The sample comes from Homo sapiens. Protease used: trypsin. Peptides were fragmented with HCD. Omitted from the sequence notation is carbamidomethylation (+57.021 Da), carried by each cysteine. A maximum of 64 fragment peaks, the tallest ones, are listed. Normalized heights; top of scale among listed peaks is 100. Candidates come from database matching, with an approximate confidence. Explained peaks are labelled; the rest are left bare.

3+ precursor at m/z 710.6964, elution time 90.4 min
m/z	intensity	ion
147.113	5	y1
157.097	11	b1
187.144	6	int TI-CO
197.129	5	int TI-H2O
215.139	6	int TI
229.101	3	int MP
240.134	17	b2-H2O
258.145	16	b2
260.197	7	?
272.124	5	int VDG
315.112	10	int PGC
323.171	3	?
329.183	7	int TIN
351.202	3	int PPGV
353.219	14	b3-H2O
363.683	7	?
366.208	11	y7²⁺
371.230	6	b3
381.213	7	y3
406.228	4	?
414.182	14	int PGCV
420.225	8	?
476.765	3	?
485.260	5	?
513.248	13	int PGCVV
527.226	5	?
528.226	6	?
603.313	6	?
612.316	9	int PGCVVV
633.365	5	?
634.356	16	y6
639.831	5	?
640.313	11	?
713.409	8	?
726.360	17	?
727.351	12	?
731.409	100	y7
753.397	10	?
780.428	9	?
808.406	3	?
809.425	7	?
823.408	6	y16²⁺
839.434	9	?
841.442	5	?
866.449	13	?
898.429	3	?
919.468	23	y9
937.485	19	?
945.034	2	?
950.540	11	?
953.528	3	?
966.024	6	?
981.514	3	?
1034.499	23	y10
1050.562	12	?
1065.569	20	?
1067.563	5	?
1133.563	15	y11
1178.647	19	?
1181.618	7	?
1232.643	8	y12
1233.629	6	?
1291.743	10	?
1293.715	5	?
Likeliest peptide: [+43.0058]-ITINPGCVVVDGMPPGVSFK
Estimated confidence: 99%
Runners-up: nothing close
Calculated mass: 2129.0649 Da
Mass error: +1.1 ppm
Matched intensity: 55%
Backbone bonds with an ion: 12 of 19
Order taken from the database: P5-V8, G12-M13, P15-V17, S18-F19